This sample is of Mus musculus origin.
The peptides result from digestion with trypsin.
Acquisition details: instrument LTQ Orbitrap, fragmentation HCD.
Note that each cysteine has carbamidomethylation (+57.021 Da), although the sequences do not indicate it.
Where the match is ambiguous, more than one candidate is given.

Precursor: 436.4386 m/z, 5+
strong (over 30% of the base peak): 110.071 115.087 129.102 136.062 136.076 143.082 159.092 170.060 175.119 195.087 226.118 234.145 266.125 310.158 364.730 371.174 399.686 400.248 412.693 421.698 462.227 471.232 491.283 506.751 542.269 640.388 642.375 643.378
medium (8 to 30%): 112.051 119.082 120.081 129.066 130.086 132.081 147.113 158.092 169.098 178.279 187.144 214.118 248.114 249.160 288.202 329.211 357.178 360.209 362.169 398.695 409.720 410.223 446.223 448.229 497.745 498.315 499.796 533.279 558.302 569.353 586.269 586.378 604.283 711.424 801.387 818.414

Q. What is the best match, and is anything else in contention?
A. HGAPGPSHTVAAPQAAAAAALRR (prob. 99%)

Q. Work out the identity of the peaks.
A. 110.071: imm. H, 115.087: int AA-CO, 129.066: int GA, 143.082: int AA, 158.092: y1-NH3+, 169.098: int AP, 175.119: y1+, 195.087: b2+, 214.118: int AAA, 226.118: int PQ, 248.114: b3-H2O+, 266.125: b3+, 329.211: y6++, 362.169: b8-H2O++, 364.730: y7++, 371.174: b8++, 400.248: y8++, 412.693: b9-H2O++, 421.698: b9++, 462.227: b10-H2O++, 471.232: b10++, 491.283: y10-NH3++, 497.745: b11-H2O++, 498.315: y4-NH3+, 499.796: y10++, 506.751: b11++, 542.269: b12++, 569.353: y5-NH3+, 586.269: b7-H2O+, 586.378: y5+, 604.283: b7+, 640.388: y6-NH3+, 711.424: y7-NH3+

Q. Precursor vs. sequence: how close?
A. That is an error of 0.0 ppm, since the calculated m/z is 436.4386.

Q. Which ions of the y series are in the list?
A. y1, y5, y6, y7, y8 and y10.